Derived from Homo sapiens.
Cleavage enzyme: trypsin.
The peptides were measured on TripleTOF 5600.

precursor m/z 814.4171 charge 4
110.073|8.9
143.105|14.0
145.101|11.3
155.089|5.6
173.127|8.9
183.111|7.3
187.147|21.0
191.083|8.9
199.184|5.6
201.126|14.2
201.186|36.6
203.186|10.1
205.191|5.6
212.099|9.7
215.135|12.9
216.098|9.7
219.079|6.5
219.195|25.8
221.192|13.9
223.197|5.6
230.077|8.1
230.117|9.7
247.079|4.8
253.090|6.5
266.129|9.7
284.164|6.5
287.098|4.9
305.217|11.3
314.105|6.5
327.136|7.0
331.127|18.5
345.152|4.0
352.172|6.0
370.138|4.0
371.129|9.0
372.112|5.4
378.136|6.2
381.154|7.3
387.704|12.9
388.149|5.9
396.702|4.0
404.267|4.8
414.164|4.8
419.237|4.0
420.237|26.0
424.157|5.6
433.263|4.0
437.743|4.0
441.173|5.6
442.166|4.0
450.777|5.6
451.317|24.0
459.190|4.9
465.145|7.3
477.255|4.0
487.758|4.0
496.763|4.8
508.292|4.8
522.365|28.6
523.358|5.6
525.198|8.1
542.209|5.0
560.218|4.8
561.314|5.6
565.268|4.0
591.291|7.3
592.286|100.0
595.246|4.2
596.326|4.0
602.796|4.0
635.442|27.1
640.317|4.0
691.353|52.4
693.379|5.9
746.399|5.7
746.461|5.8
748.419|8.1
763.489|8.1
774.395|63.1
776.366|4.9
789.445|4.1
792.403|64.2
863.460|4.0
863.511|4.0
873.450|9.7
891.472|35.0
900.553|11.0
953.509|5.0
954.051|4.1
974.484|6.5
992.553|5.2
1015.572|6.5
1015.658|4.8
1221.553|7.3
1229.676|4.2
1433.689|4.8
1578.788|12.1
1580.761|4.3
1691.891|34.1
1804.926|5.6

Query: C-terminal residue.
K, lysine.

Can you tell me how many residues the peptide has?
The peptide is 25 residues long.

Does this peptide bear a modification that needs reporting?
Yes, the peptide is modified: an iTRAQ 8-plex tag on the N-terminus and an iTRAQ 8-plex tag on K25.

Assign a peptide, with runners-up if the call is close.
[iTRAQ8plex]-DGDVTVTNDGATILSMMDVDHQIAK[iTRAQ8plex] 0.99

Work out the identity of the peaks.
110.073 -> imm(H), 191.083 -> int. SM-CO, 216.098 -> int. TN, 219.079 -> int. SM, 230.077 -> int. ND, 287.098 -> int. NDG, 331.127 -> int. TND, 381.154 -> int. DHQ, 420.237 -> b1+, 450.777 -> y5++, 451.317 -> y1+, 465.145 -> int. SMMD, 477.255 -> b2+, 508.292 -> y6++, 522.365 -> y2+, 592.286 -> b3+, 635.442 -> y3+, 691.353 -> b4+, 746.461 -> y4-NH3+, 763.489 -> y4+, 774.395 -> b5-H2O+, 792.403 -> b5+, 873.450 -> b6-H2O+, 891.472 -> b6+, 900.553 -> y5+, 953.509 -> y14++, 1015.572 -> y6+, 1229.676 -> y8+, 1433.689 -> b12-NH3+, 1578.788 -> y11+, 1691.891 -> y12+, 1804.926 -> y13+